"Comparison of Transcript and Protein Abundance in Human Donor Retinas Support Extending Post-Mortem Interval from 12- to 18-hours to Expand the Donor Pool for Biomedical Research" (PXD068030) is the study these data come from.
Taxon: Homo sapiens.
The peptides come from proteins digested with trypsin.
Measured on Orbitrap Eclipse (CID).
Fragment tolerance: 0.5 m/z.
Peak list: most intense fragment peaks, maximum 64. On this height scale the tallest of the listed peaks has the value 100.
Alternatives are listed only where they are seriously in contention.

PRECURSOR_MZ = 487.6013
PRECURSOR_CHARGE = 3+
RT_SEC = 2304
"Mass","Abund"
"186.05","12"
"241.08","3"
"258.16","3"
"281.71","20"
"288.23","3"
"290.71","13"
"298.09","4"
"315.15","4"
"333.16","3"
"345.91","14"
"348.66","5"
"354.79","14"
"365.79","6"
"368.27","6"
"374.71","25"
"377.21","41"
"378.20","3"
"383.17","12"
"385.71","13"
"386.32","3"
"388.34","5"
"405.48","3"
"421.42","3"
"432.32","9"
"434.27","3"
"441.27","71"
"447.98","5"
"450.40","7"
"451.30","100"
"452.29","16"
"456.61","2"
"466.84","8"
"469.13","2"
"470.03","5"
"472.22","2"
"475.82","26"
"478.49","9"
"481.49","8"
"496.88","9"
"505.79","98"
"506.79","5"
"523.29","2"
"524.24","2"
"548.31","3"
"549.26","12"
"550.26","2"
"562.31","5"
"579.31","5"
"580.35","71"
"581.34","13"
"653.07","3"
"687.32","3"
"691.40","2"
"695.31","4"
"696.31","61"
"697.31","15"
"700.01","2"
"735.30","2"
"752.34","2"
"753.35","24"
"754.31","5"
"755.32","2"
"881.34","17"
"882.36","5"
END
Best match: (tmtpro)-FQDADEK(tmtpro) - 90%; or (tmtpro)-EDFGQEK(tmtpro) - 5%
Chemical formula: C52[13C]14H103N11[15N]4O21
Matched intensity: 37%
Protein match: Endothelin-converting enzyme 1 (ECE1, P42892)
Protein positions: 410-416
Protein's organism: Homo sapiens
Observed mass: 1459.782 Da
Residues the ladder does not order: F1-E6
Annotated peaks, assuming the first:
| m/z | ion |
|---|---|
| 290.71 | y2^2 or b2^2 |
| 374.71 | b4-H2O^2 or y4-H2O^2 |
| 432.32 | b5-H2O^2 or y5-H2O^2 |
| 434.27 | y1-NH3 |
| 441.27 | y5^2 or b5^2 |
| 451.30 | y1 |
| 496.88 | b6-H2O^2 or y6-NH3^2 |
| 580.35 | y2 or b2 |
| 881.34 | y5 or b5 |